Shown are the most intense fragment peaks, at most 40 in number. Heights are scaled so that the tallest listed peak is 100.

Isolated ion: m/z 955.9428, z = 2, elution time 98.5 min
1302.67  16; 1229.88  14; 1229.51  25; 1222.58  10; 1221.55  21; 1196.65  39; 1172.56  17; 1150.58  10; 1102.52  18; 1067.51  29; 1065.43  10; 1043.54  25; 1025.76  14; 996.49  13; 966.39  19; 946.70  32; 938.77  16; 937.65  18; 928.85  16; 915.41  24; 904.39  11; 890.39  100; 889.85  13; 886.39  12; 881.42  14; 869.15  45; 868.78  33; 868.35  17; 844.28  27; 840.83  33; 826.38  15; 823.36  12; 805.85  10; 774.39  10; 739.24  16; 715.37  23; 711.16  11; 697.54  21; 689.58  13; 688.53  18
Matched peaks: 715.37 [b8]; 739.24 [y6]; 826.38 [b9-H2O]; 844.28 [b9]; 868.35 [y7]; 915.41 [b10]; 946.70 [parent-H2O(2+)]; 996.49 [y8]; 1043.54 [b11]; 1067.51 [y9]; 1172.56 [b12]; 1196.65 [y10]
Leading candidate: AIEGASSVEAQEYTDEVL (fairly confident)
Monoisotopic mass: 1909.8793 Da
Precursor error: -4.3 ppm
Share of listed intensity explained: 33%
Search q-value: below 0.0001
Species: Prymnesium parvum
Precursor neutral mass: 1909.871 Da
Order not shown by the fragments: A1-V8, Y13-L18

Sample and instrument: The specimen is from Prymnesium parvum. Sample details: strain: 12B1; material: lyophilized cell pellet; extract: tryptic peptides (urea/SDS lysate). Protein cleavage by trypsin. The spectra come from Orbitrap Fusion, and fragmentation was by CID. MS2 resolution: low (0.5 m/z tolerance).